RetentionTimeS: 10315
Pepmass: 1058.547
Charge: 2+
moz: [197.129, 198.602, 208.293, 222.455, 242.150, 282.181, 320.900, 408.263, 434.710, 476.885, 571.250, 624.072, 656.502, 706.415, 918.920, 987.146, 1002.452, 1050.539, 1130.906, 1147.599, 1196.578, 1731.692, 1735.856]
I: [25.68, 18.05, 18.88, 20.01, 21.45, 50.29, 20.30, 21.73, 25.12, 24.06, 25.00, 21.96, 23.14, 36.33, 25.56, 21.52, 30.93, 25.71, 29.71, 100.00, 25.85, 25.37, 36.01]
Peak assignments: 706.415 [y6], 1050.539 [y10], 1147.599 [y11 +P], 1735.856 [y17], 282.181 [b3 +ALP]
Interpretation: ALPVPGFEGTPGATN[+0.9840]AIDFLK
Certainty: fairly confident, 90%
Other contenders: none in contention
Modified residues: deamidation on N15
Formula: C98H150N22O30
Matched intensity: 37%

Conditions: The sample originates from Chlorobaculum tepidum TLS. Lysis in S-TRAP buffer, TCEP/IAA, S-TRAP digestion, C18 desalting; nanoLC (C18, 45 min gradient for globules, 180 min for cells) on Orbitrap Fusion Lumos, DDA, HCD. Sample details: material: whole cell lysate; time: 40 hours post incubation. The sample was digested using trypsin. Frag. method: HCD.